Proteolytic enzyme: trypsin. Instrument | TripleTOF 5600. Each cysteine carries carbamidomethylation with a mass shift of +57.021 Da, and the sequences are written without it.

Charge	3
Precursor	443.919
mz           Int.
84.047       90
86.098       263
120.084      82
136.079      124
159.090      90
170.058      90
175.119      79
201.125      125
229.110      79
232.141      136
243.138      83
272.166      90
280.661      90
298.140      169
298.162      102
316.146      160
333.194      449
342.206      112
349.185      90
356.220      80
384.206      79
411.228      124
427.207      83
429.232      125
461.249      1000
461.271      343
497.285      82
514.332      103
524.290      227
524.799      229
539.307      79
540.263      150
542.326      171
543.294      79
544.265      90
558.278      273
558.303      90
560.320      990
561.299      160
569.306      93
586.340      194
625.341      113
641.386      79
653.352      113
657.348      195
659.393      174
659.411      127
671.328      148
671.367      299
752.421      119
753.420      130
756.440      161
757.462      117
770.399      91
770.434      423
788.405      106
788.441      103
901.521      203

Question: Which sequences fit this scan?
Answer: IDSILEVVQTGR - 99%

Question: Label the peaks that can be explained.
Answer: {"86.098": "imm. L/I", "175.119": "y1", "201.125": "a2", "232.141": "y2", "243.138": "int. LE", "280.661": "y5^2", "298.140": "b3-18", "316.146": "b3", "333.194": "y3", "342.206": "int. LEV", "356.220": "int. ILE", "411.228": "b4-18", "429.232": "b4", "461.249": "y4", "542.326": "b5", "543.294": "y5-17", "560.320": "y5", "641.386": "y6-18", "653.352": "b6-18", "659.393": "y6", "671.367": "b6", "752.421": "b7-18", "770.434": "b7", "788.441": "y7", "901.521": "y8"}

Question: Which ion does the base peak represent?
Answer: The ion y4 gives the peak at m/z 461.249; it corresponds to the last 4 residues (QTGR), charge 1+.